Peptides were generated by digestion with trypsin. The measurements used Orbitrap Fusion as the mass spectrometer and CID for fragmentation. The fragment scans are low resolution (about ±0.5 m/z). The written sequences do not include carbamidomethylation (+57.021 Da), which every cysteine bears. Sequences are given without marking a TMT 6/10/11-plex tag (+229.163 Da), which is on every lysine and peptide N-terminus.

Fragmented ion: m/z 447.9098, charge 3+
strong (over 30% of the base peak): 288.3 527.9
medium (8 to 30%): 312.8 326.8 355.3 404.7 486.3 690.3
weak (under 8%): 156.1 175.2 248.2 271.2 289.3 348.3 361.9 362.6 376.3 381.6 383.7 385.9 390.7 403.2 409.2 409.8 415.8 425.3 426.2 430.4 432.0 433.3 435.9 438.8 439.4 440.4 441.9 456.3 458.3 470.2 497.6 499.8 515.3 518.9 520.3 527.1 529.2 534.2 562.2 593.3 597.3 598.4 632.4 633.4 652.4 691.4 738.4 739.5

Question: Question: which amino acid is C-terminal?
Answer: Arginine (R).

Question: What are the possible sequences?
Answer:
  VEGHGVMDLR (99%)

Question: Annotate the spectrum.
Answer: 288.3 y2; 326.8 b4(2+); 355.3 b5(2+); 403.2 y3; 404.7 b6(2+); 458.3 b2; 515.3 b3; 527.9 b8(2+); 534.2 y4; 633.4 y5; 652.4 b4; 690.3 y6

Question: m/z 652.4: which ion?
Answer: The peak at m/z 652.4 is assigned to b4, which represents the first 4 residues (VEGH), charge 1+.

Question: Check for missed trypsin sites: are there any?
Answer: Missed cleavages: none.